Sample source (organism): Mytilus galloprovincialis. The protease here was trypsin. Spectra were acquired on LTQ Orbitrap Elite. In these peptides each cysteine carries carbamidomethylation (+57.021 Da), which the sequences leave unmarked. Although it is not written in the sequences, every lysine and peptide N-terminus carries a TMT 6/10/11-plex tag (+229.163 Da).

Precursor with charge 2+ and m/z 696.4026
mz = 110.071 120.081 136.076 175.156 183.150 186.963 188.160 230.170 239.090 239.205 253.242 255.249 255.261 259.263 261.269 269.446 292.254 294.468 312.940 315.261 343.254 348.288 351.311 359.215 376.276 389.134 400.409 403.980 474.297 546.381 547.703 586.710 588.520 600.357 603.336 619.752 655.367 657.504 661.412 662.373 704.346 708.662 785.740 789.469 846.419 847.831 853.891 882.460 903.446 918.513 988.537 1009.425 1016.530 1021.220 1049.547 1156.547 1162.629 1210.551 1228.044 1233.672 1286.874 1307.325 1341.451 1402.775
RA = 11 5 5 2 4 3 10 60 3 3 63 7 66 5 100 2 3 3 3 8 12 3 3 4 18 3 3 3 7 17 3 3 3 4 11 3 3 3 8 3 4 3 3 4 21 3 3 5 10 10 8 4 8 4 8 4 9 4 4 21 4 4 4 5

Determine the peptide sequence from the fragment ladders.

The 2+ precursor at m/z 696.4026 corresponds to a neutral mass of 1390.791 Da.

y fragments, read from the C-terminus, starting with one water and one proton (19.018):
y1 376.276: +357.258 = K(+229.16)
y3 546.381: +170.105 = tentatively A + V, or G + L/I, order unknown
y4 661.412: +115.031 = D
y5 789.469: +128.057 = Q
y6 918.513: +129.044 = E
y7 1049.547: +131.034 = M
Remaining mass between the last y ion and MH+: 342.25 = L/I with the terminal +229.16

b series, read from the N-terminus, beginning at a proton (1.007):
b1 343.254: +342.247 = L/I with the terminal +229.16
b2 474.297: +131.043 = M
b3 603.336: +129.039 = E
b5 846.419: +243.083 = tentatively D + Q, or E + N, or G + W, order unknown
b6 903.446: +57.027 = G
b7 1016.530: +113.084 = L/I
Whole peptide (MH+, less water) minus the last b ion: 357.26 = K(+229.16)

The assignment is LMEQDGLK, and calculation gives its mass as 1390.790 Da. The mass differences alone cannot distinguish L from I.

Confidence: near certain
Assigned peaks: 230.170 -> tag ion, 315.261 -> a1, 343.254 -> b1, 376.276 -> y1, 474.297 -> b2, 546.381 -> y3, 603.336 -> b3, 661.412 -> y4, 789.469 -> y5, 846.419 -> b5, 903.446 -> b6, 918.513 -> y6, 988.537 -> a7, 1016.530 -> b7, 1049.547 -> y7